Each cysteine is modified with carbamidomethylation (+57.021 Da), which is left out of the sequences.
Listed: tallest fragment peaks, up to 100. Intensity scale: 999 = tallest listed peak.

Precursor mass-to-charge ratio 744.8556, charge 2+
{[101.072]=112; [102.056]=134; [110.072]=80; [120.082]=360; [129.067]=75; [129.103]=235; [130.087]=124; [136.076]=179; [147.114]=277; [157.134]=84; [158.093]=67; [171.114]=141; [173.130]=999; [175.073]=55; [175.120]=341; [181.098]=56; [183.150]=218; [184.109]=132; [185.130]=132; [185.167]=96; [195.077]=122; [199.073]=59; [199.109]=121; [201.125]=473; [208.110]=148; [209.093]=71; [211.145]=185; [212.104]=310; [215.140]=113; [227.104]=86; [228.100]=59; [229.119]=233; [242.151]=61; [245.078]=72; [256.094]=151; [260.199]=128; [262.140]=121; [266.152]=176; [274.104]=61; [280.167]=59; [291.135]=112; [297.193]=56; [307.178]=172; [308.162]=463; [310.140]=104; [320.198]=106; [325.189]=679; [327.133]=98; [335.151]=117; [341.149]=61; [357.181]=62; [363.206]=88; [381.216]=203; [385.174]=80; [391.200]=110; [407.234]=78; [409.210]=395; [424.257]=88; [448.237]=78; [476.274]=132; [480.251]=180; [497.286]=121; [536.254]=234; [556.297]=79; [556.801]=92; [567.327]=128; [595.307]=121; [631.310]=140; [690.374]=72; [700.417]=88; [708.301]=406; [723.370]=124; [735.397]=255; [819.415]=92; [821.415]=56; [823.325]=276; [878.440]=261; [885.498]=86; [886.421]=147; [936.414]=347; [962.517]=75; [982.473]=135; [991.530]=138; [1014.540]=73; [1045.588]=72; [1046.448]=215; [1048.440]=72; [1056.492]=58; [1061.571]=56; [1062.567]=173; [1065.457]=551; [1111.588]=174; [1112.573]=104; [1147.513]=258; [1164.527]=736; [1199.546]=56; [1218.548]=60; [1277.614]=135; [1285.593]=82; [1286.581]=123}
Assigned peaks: y1 +R 175.12; y4 +EMT 536.25; y6 +GD 708.30; y7 +D 823.33; y8 +L 936.41; y9 +E 1065.46; y10 +V 1164.53; y11 +I 1277.61; b2 +NP 212.10; b3 +I 325.19; b4 +V 424.26; y1-NH3 158.09; y9-NH3 1048.44; b2-NH3 195.08; b3-H2O 307.18; b3-NH3 308.16; b4-NH3 407.23; b8-NH3 821.42; a2 184.11; a3 297.19; Imm-E 102.06
Interpretation: NPIVELDGDEMTR
Confidence in the match: 99%
Modifications: none
Molecular formula: C61H101N17O24S
Monoisotopic mass: 1487.6926 Da
Precursor error: +2.7 ppm
Matched intensity: 33%
Bonds covered: 8 of 12
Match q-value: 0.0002
Observed mass: 1487.697 Da
Likely co-fragmented peptide: SLSSEYEDVSELK [z=2] - y1 147.11; b2 201.13; y2 260.20; y4 476.27; y6 690.37; y7 819.42; y8 982.47; y11 1285.59

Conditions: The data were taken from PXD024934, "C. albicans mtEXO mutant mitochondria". Sample origin: Candida albicans. Sample conditions: material: isolated mitochondria; extract: FASP trypsin digest. Proteolysis: trypsin. The peptide ions were fragmented by HCD; the mass spectrometer was LTQ Orbitrap Elite.